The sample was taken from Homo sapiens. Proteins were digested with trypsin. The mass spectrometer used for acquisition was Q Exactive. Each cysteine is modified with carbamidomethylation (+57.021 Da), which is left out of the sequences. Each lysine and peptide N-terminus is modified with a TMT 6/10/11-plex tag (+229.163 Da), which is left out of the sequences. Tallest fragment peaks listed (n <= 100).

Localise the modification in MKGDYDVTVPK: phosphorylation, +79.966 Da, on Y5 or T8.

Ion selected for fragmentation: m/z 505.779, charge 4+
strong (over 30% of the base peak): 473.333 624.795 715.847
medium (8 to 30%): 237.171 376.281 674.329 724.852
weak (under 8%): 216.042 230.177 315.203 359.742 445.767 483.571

The modified residue is Y5: MKGDY(+79.97)DVTVPK. The ions b6^2 at 624.795 and b7^2 at 674.329 fit Y5 and not T8.

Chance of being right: 99%
Ions assigned: 237.171 y2^2 | 359.742 b2^2 | 376.281 y1 | 445.767 b4^2 | 473.333 y2 | 624.795 b6^2 | 674.329 b7^2 | 715.847 b8-H2O^2 | 724.852 b8^2